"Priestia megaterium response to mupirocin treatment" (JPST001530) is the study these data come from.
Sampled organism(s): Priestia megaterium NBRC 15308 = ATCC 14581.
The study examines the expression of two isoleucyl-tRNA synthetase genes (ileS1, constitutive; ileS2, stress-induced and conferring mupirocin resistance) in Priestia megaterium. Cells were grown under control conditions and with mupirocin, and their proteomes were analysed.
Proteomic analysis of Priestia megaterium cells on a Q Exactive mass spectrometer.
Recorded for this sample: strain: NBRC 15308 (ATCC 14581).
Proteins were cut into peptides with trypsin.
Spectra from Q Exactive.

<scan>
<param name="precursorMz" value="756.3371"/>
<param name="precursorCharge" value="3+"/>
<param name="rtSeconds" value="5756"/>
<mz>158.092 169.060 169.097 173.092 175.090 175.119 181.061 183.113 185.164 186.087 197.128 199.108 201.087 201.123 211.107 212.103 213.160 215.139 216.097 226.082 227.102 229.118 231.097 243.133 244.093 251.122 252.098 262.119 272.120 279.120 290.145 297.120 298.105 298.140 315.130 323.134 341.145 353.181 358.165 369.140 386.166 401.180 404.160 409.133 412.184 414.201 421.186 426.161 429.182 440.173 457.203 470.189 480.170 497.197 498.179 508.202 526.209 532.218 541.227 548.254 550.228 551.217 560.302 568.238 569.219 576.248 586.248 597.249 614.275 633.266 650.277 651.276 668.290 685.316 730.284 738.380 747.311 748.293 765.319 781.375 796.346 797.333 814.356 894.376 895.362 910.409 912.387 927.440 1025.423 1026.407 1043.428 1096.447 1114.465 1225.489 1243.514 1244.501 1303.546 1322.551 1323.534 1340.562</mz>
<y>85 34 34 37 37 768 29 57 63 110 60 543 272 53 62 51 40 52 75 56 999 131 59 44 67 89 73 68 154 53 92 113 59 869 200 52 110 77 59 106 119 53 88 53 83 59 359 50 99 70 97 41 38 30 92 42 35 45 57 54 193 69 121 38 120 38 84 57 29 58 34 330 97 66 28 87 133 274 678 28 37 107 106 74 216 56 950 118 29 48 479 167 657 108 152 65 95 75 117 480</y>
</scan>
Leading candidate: AAENAEVEIPEAMFNTEMDR (prob. 0.99)
Modifications: none | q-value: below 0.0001 | Protein match: Trigger factor (tig, A0A0B6AMQ8) | Protein's organism: Priestia megaterium | Neutral mass: 2265.989 Da | Residues whose order the peaks leave open: A1-E3
Fragment assignments:
- internal PE, 227.102
- y7, 912.387
- internal PEA, 298.140
- y1, 175.119
- y6, 765.319
- y9, 1114.465
- internal PE-CO, 199.108
- y11, 1340.562
- y8, 1043.428
- y3, 421.186
- y5, 651.276
- y6-NH3, 748.293
- internal AE, 201.087
- y7-NH3, 895.362
- internal AEN, 315.130
- y4, 550.228
- y9-H2O, 1096.447
- b3, 272.120
- y10, 1243.514
- y6-H2O, 747.311
- internal EV, 229.118
- b6-NH3, 569.219
- b4, 386.166
- b9, 927.440
- y11-NH3, 1323.534
- internal AEN-H2O, 297.120
- internal NA, 186.087
- y10-H2O, 1225.489
- b8-NH3, 797.333
- b8, 814.356
- b4-NH3, 369.140
- internal PEAM, 429.182
- b7-NH3, 668.290
- b5, 457.203
- y2, 290.145
- y3-NH3, 404.160
- y1-NH3, 158.092
- b6, 586.248
- y11-H2O, 1322.551
- internal NT, 216.097
- y7-H2O, 894.376
- b5-NH3, 440.173
- internal FN, 262.119
- internal EN, 244.093
- b7, 685.316
- internal EV-H2O, 211.107
- internal TE, 231.097
- y5-H2O, 633.266
- internal EN-H2O, 226.082
- b9-NH3, 910.409
- internal EV-CO, 201.123
- internal EI-CO, 215.139
- y8-NH3, 1026.407
- y4-H2O, 532.218
- internal EI, 243.133
- b6-H2O, 568.238
- internal PEAMF, 576.248
- b8-H2O, 796.346
- internal AE-CO, 173.092
- y8-H2O, 1025.423